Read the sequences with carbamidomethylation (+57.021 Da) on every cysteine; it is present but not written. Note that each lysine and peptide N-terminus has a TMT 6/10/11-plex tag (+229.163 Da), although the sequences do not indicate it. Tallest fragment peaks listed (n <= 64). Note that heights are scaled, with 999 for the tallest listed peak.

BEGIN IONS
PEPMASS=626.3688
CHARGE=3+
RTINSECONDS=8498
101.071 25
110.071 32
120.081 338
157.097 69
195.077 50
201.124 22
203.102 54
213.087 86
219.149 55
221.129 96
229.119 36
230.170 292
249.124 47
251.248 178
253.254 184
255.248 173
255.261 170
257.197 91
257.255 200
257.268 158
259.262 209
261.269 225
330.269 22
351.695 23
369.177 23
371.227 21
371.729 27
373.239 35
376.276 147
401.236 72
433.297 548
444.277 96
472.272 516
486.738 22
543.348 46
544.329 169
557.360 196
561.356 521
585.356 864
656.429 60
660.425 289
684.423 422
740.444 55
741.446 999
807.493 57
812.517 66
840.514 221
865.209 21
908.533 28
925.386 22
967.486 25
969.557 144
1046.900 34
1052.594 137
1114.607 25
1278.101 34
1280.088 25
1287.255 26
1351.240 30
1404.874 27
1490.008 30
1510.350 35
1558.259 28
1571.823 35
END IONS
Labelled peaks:
376.276,y1
433.297,y2
561.356,y3
660.425,y4
807.493,y5
908.533,y6
401.236,b2
472.272,b3
585.356,b4
684.423,b5
741.446,b6
840.514,b7
969.557,b8
543.348,y3-H2O
544.329,y3-NH3
1052.594,b9-H2O
373.239,a2
444.277,a3
557.360,a4
656.429,a5
812.517,a7
157.097,int. VG
201.124,int. VE-CO
221.129,int. TF-CO
229.119,int. VE
249.124,int. TF
101.071,Q immonium
120.081,F immonium
230.170,whole tag
Leading candidate: GNAIVGVETFVQGK
P(correct): 99%
Modified residues: only the fixed ones
Elemental formula: C79[13C]8H143N19[15N]2O24
Monoisotopic mass: 1876.0824 Da
Precursor error: +1.2 ppm
Intensity explained: 73%
Bonds covered: 12 of 13
Neutral mass: 1876.085 Da
Order taken from the database: G1-N2

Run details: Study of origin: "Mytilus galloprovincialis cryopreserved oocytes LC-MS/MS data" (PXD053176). The sample comes from Mytilus galloprovincialis. Proteins were cut into peptides with trypsin. Analysis was carried out on LTQ Orbitrap Elite.